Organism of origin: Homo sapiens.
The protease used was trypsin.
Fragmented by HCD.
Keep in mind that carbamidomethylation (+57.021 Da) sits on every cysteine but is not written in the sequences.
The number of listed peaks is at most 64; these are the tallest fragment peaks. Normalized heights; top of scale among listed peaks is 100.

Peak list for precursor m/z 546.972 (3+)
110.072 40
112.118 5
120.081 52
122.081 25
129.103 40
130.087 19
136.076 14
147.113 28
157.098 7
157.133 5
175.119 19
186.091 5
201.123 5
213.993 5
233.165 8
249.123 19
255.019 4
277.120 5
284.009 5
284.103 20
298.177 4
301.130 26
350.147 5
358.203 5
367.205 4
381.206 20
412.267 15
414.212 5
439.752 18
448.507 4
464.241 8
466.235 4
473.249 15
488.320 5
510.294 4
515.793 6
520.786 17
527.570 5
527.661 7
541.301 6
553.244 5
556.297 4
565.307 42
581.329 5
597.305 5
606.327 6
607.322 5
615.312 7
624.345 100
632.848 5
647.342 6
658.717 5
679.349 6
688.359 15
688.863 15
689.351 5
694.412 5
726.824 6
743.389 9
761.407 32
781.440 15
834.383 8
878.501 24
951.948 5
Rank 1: RALAPDHPSLAYTVK (99%)
Elemental formula: C74H119N21O21 | Monoisotopic mass: 1637.8889 Da | Backbone bonds with an ion: 8 of 14 | Source protein: Nephrocystin-3 (NPHP3, Q7Z494) | Position in protein: 1167-1181 | Species: Homo sapiens | Precursor neutral mass: 1637.894 Da
Interpreted peaks:
- 110.072: imm H
- 129.103: y1-H2O
- 130.087: y1-NH3
- 136.076: imm Y
- 147.113: y1
- 201.123: internal SL
- 298.177: internal PSL
- 350.147: internal PDH
- 381.206: b7++
- 412.267: b4
- 439.752: y8++
- 464.241: b9-H2O++
- 473.249: b9++
- 510.294: y4
- 520.786: b10-H2O++
- 541.301: parent-NH3+++
- 556.297: b11-H2O++
- 565.307: b11++
- 581.329: y5
- 606.327: b6-H2O
- 607.322: b6-NH3
- 624.345: b6
- 688.359: b13-H2O++
- 688.863: b13-H2O++ isotope
- 694.412: y6
- 743.389: b7-H2O
- 761.407: b7
- 781.440: y7
- 878.501: y8